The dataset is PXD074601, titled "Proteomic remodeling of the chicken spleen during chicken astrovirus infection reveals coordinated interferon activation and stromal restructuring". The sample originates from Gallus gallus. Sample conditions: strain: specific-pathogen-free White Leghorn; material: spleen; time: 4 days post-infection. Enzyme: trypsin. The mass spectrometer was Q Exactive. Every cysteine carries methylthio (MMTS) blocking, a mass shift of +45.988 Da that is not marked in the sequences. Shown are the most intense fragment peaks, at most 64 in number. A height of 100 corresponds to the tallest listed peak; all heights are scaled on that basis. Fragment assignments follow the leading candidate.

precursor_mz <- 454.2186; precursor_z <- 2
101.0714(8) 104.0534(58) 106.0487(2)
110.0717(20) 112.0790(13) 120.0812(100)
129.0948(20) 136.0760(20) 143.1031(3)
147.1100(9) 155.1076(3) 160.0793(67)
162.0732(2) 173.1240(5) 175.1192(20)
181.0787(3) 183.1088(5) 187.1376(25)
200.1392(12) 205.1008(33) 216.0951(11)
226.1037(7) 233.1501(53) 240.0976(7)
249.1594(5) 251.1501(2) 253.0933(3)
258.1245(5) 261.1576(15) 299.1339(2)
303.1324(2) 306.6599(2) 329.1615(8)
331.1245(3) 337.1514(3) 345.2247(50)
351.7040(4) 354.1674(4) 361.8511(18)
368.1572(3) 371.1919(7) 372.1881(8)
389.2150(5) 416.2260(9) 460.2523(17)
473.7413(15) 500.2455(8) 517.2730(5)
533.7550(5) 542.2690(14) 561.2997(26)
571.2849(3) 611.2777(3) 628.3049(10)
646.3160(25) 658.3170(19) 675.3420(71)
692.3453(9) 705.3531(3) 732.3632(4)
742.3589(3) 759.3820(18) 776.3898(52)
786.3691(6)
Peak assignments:
104.0534 Imm-M
175.1192 y1
205.1008 a2
331.1245 int. NTD
345.2247 y3
460.2523 y4
561.2997 y5
658.3170 y6-NH3
675.3420 y6
776.3898 y7
Top candidate: MTNTDLGR (firm, 99%)
Elemental formula: C35H62N12O14S
Intensity explained: 36%
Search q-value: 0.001
Observed mass: 906.423 Da